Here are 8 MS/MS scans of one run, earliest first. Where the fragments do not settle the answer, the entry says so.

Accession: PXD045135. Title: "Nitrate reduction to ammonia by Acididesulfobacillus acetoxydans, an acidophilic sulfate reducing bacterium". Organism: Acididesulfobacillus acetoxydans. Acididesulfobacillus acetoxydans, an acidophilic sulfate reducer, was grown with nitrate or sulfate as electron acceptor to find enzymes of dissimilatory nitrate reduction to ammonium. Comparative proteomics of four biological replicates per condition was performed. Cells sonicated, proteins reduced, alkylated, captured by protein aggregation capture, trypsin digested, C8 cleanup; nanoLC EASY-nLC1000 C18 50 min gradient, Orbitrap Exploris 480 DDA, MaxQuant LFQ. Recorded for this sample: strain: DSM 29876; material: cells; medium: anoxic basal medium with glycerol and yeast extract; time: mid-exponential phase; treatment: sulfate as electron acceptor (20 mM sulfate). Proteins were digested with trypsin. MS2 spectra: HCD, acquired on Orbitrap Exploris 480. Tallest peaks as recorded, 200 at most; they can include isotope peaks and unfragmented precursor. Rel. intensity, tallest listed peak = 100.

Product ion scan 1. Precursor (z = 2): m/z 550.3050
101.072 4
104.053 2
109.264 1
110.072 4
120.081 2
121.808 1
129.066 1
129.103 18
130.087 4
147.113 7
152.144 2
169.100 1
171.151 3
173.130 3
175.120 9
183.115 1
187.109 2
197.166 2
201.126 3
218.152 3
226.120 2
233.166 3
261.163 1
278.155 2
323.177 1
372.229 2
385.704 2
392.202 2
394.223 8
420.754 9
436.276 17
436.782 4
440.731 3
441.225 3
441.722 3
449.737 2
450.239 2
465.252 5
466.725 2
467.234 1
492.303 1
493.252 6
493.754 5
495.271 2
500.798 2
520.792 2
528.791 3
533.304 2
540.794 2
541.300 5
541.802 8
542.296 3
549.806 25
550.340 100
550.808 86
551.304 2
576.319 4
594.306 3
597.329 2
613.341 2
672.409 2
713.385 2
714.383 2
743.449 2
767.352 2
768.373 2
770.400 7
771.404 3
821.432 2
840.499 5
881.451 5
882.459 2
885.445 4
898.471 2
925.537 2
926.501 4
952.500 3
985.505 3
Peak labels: none
Leading candidate: unassigned

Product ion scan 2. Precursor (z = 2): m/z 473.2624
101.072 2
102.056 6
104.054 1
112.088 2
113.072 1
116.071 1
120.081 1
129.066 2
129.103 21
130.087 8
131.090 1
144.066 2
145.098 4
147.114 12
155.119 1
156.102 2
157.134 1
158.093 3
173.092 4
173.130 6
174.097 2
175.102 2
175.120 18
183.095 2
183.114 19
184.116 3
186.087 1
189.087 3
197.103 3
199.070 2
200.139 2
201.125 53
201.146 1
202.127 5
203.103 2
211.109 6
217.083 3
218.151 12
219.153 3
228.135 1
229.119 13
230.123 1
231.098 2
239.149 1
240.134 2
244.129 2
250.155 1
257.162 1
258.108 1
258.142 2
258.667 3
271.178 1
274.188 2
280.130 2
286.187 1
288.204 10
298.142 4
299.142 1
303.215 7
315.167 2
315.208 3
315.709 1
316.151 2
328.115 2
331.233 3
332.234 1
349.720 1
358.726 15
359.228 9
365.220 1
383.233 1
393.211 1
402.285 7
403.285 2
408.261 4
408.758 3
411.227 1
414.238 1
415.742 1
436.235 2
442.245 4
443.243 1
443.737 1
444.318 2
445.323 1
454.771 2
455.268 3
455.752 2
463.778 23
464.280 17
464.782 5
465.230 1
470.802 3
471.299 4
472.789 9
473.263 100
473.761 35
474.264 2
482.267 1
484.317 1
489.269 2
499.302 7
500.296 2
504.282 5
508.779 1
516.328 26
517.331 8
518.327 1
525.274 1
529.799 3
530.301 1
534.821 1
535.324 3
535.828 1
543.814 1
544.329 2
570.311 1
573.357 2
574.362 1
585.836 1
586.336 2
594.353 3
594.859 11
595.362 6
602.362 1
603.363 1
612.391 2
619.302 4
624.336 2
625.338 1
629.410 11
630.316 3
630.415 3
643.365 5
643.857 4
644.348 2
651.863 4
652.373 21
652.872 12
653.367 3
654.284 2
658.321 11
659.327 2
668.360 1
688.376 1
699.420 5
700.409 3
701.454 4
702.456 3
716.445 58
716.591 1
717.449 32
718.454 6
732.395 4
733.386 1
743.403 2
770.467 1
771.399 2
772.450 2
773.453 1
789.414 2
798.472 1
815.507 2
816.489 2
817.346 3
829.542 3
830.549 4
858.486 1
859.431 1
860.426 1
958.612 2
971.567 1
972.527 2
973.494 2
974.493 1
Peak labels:
- 175.120: y1
- 288.204: y2
- 504.282: y4
- 619.302: y5
- 732.395: y6
- 442.245: b4
- 658.321: b6
- 771.399: b7
- 158.093: y1-NH3
- 271.178: y2-NH3
- 244.129: y4-NH3++
- 436.235: y7-NH3++
- 197.103: b2-NH3
- 473.263: precursor++
- 102.056: imm E
- 112.088: imm R-NH3
- 473.761: precursor++ M+1
- 474.264: precursor++ M+2
- 659.327: b6 M+1
Leading candidate: GRLDSELR
Chance of being right: 0.55
Alternatives: none in contention
Probably mixed in: EVSLNVKR [z=2] - b2 229.119, y2 303.215, b3 316.151, y3 402.285, y4 516.328, y5 629.410, y6 716.445

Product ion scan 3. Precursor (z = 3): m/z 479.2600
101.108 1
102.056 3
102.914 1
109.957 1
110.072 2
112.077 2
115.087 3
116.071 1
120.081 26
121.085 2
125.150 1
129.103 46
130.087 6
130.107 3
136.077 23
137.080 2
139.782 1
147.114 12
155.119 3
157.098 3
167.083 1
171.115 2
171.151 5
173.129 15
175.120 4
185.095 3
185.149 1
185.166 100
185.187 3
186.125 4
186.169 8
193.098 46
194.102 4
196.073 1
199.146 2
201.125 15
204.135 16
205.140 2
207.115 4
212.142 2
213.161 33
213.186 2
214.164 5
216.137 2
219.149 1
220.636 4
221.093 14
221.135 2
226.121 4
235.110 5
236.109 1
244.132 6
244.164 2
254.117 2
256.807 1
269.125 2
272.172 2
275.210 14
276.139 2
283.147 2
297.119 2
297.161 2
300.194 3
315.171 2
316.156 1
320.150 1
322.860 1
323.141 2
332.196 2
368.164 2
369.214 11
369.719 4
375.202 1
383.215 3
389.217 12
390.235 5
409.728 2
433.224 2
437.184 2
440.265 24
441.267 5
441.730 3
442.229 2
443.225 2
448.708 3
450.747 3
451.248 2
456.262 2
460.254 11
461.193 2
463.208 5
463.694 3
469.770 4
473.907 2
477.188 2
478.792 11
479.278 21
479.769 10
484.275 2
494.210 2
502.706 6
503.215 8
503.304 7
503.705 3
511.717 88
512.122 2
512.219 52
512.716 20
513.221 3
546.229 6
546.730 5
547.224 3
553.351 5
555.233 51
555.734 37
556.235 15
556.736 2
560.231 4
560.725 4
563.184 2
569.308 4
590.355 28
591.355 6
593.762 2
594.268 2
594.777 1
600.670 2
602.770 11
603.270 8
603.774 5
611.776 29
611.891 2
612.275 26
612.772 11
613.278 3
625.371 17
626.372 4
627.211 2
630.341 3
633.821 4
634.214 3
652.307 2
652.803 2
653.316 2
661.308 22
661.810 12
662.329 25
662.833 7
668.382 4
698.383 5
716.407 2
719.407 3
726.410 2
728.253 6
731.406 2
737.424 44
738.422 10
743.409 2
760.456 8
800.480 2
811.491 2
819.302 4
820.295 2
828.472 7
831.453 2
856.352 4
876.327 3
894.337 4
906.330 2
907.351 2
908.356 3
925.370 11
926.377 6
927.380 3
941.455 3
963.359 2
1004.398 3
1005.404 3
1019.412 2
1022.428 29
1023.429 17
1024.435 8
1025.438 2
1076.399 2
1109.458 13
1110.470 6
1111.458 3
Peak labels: none
Leading candidate: no peptide assigned

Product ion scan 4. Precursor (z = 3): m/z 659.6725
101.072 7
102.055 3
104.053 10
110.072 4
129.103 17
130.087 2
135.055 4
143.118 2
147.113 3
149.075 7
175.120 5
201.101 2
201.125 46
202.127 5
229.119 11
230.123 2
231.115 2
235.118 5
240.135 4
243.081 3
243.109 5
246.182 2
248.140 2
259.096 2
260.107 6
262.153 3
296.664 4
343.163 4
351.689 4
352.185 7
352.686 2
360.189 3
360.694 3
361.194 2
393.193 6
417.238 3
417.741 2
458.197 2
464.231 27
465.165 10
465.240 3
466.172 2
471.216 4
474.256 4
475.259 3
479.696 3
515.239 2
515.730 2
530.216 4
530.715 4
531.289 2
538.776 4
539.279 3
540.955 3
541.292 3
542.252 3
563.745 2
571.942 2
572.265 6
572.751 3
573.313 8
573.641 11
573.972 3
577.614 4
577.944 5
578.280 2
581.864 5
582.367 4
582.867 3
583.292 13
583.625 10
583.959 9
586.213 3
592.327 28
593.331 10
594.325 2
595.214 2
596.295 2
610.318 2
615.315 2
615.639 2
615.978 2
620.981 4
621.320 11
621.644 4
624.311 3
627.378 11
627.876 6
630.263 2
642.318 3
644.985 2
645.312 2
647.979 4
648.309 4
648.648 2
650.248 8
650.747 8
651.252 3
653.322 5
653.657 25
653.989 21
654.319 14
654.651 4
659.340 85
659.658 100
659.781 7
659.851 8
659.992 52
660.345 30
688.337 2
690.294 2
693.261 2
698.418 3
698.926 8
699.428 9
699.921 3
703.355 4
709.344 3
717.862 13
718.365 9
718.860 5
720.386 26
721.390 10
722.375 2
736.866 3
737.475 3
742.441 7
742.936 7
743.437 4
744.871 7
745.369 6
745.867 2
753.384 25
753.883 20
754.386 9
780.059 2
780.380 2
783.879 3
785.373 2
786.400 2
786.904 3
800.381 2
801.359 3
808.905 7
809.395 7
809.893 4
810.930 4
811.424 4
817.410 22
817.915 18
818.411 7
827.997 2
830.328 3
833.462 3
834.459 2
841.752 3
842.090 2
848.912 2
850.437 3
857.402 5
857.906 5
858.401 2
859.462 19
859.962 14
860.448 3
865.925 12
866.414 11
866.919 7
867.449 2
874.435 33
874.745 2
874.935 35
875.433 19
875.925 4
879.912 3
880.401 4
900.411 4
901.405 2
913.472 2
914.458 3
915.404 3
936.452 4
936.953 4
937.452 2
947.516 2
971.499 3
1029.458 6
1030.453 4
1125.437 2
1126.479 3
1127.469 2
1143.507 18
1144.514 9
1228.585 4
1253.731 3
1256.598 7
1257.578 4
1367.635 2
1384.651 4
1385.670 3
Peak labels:
- 147.113: y1
- 246.182: y2
- 737.475: y7
- 1253.731: y11
- 627.378: y11++
- 810.930: y14++
- 540.955: y14+++
- 859.462: y15++
- 260.107: b2
- 866.414: b15++
- 129.103: y1-H2O
- 130.087: y1-NH3
- 850.437: y15-H2O++
- 243.081: b2-NH3
- 801.359: b14-NH3++
- 857.402: b15-H2O++
- 653.657: precursor-H2O+++
- 101.072: imm Q
- 104.053: imm M
- 110.072: imm H
- 541.292: y14+++ M+1
- 627.876: y11++ M+1
- 653.989: precursor-H2O+++ M+1
- 654.319: precursor-H2O+++ M+2
- 654.651: precursor-H2O+++ M+3
- 857.906: b15-H2O++ M+1
- 858.401: b15-H2O++ M+2
- 859.962: y15++ M+1
- 866.919: b15++ M+1
Leading candidate: MQPHDDPQYKGLHALVK
Chance of being right: 0.45
Alternatives: none in contention
Probably mixed in: DLNQASRDENIQKAMSR [z=3] - y1 175.120, b2 229.119, y2 262.153, b3 343.163, y3 393.193, y4 464.231, y5 592.327, y6 720.386, y7 833.462, y8 947.516, b9 1029.458, b10 1143.507, b11 1256.598, b12 1384.651

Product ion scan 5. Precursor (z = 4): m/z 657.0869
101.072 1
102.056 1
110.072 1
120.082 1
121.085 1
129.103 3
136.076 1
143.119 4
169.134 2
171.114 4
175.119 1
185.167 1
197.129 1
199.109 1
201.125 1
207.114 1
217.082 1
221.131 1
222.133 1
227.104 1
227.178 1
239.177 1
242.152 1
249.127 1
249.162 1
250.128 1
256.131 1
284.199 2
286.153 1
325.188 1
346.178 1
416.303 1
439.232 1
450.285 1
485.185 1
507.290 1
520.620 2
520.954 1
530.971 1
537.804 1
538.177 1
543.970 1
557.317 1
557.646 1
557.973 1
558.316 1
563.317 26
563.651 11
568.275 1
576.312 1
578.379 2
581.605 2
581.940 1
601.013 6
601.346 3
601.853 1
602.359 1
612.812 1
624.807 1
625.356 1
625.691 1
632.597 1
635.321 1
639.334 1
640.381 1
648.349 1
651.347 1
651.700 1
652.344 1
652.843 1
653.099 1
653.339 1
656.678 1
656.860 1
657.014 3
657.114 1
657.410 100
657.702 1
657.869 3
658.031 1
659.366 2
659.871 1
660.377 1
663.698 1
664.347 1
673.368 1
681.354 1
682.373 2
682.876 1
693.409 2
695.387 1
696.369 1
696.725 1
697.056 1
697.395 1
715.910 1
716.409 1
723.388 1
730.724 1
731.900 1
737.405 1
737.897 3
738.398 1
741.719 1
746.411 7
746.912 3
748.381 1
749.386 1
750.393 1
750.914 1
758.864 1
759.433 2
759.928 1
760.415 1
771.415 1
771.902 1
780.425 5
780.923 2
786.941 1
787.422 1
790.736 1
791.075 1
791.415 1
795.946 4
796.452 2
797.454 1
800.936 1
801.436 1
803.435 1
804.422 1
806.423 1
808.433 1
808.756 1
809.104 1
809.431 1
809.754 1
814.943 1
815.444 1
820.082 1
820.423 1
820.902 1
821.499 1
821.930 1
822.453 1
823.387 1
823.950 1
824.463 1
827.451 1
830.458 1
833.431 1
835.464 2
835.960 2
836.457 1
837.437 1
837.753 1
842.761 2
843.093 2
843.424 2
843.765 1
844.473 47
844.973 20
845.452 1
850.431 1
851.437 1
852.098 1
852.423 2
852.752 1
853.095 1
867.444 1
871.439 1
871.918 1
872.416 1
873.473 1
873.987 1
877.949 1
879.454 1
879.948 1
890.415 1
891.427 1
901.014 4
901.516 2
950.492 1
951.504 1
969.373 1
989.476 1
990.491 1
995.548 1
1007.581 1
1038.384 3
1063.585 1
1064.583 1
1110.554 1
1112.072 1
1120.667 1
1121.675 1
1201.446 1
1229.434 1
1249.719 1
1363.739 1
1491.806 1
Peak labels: none
Leading candidate: not identified
Seems to contain ions of: GLLPVQNELWKDKFRK [z=3] - b2 171.114, b3 284.199, y3 450.285, y4 578.379, y5 693.409, y6 821.499, y7 1007.581, y8 1120.667, y10 1363.739, y11 1491.806

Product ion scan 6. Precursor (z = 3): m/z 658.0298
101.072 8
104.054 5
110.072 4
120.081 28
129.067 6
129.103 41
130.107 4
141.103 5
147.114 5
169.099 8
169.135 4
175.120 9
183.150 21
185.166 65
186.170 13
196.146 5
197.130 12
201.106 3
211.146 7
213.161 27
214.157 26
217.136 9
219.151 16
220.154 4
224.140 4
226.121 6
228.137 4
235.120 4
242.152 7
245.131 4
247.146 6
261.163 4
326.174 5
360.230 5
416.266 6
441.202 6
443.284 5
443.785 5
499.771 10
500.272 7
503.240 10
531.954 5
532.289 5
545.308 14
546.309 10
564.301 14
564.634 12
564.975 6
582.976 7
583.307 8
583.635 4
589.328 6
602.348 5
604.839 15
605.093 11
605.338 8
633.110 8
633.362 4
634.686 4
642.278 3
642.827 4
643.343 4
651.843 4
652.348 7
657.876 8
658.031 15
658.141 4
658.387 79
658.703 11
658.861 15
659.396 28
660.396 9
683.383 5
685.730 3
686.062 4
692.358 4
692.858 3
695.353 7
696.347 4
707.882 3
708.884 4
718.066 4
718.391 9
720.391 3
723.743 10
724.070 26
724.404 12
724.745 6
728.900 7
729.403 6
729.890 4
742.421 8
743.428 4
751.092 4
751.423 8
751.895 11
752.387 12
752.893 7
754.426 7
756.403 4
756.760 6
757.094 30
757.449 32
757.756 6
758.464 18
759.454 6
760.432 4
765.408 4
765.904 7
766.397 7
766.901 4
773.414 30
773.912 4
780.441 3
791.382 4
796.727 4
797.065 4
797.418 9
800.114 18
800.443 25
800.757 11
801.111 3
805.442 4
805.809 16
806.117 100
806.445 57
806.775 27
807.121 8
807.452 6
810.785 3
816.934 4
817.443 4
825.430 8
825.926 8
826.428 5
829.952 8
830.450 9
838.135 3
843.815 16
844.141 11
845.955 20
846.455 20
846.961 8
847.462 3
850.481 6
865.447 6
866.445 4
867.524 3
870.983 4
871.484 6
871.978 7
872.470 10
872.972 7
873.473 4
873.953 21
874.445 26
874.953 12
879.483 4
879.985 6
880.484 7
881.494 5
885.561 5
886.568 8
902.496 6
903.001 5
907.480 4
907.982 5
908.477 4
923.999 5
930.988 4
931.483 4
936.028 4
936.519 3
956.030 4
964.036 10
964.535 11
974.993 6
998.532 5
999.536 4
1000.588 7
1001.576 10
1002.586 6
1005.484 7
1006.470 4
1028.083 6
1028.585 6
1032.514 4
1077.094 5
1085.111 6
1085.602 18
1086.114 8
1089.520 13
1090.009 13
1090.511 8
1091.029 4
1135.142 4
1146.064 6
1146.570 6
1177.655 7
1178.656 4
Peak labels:
- 175.120: y1
- 728.900: y12++
- 797.418: y13++
- 845.955: y14++
- 564.301: y14+++
- 902.496: y15++
- 169.099: b2
- 757.449: b7
- 998.532: y8-NH3
- 499.771: y8-NH3++
- 720.391: y12-NH3++
- 141.103: a2
- 652.348: precursor-NH3+++
- 658.031: precursor+++
- 101.072: imm Q
- 110.072: imm H
- 500.272: y8-NH3++ M+1
- 564.634: y14+++ M+1
- 729.403: y12++ M+1
- 846.455: y14++ M+1
- 846.961: y14++ M+2
- 847.462: y14++ M+3
- 903.001: y15++ M+1
- 999.536: y8-NH3 M+1
Leading candidate: APLPHQIEALVDEVERR
Chance of being right: 0.90
Alternatives: none in contention
Error: +7.0 ppm
Species: Acididesulfobacillus acetoxydans
Probably mixed in: VIFVNKLDRENANLDKVLEQLR [z=4] - b2 213.161, b3 360.230, y3 416.266, y4 545.308, y7 885.561, y8 1000.588

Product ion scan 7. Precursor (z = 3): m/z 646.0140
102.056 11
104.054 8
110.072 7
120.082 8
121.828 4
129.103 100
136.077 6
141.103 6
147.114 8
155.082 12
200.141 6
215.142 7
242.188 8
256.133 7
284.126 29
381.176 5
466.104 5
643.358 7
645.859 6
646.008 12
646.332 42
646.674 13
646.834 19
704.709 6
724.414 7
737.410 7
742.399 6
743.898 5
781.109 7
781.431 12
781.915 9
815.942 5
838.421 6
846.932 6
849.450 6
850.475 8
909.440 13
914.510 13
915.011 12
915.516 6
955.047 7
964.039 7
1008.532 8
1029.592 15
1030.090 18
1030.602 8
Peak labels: none
Leading candidate: none found

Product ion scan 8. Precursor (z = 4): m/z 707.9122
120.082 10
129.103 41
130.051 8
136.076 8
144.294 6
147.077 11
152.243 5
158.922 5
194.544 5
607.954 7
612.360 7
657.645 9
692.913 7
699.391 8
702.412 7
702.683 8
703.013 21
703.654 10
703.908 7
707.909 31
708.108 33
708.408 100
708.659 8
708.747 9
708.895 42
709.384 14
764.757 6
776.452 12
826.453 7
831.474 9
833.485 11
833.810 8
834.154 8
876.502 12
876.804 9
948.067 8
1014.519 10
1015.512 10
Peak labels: none
Leading candidate: unidentified